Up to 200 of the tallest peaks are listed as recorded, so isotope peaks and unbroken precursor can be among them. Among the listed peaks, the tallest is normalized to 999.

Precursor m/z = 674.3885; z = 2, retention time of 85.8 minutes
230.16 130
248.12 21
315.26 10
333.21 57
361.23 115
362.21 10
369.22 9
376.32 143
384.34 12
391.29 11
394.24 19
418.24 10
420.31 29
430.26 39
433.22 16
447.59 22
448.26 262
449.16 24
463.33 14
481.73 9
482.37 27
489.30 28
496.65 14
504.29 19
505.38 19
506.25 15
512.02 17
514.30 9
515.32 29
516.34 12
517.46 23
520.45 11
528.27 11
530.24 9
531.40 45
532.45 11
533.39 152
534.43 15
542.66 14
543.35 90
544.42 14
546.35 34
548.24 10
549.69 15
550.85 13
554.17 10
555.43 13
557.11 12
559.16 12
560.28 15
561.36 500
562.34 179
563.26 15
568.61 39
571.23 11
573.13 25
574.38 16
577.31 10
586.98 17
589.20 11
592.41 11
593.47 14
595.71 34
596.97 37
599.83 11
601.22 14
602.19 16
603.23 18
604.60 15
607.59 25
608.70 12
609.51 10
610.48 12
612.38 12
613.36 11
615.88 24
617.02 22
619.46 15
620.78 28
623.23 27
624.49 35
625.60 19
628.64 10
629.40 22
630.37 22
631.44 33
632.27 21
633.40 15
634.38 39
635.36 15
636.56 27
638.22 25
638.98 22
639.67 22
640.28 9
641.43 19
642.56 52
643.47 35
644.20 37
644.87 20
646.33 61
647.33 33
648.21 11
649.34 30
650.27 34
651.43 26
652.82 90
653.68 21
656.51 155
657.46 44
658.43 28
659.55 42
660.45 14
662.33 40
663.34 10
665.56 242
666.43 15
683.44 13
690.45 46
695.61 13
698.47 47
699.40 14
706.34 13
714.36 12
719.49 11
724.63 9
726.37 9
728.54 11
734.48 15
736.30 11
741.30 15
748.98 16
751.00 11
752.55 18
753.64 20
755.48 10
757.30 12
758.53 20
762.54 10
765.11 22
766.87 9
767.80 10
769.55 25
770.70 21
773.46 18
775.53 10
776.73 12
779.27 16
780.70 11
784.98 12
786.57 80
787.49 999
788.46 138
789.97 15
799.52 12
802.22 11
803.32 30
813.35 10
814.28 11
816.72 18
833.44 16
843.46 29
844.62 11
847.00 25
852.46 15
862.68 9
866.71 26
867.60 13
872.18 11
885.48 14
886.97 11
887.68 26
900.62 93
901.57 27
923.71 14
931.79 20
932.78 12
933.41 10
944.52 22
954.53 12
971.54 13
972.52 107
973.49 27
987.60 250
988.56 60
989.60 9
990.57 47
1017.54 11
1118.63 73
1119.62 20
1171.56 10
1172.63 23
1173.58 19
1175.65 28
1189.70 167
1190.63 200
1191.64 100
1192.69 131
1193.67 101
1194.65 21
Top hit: (+229.16)-MSLPQGEK(+229.16) (confidence 99%)
PTMs: a TMT 6/10/11-plex tag on the N-terminus and a TMT 6/10/11-plex tag on K8
Calculated mass: 1346.7634 Da
Observed mass: 1346.762 Da
Residues the ladder does not order: none
What each peak is: y5+ (787.49), b3+ (561.36), b2+ (448.26), y7+ (987.60), p-H2O++ (665.56), y3+ (562.34), a3+ (533.39), y1+ (376.32), y5+ iso1 (788.46), b1+ (361.23), b7+ (972.52), y6+ (900.62), b3-H2O+ (543.35), b5+ (786.57), y7+ iso1 (988.56), a1+ (333.21), y4+ (690.45), b2-H2O+ (430.26), a2+ (420.31), b6+ (843.46), b4+ (658.43), y6+ iso1 (901.57), b7+ iso1 (973.49), b2+ iso1 (449.16), a7+ (944.52), y3+ iso1 (563.26), b3-H2O+ iso1 (544.42), b6+ iso1 (844.62), b1+ iso1 (362.21)

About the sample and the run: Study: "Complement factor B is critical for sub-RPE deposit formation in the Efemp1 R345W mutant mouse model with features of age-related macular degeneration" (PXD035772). Taxon: Mus musculus. Protein cleavage by trypsin. Instrument: Orbitrap Fusion Lumos, CID. Low-resolution MS/MS; allow 0.5 m/z on fragment masses.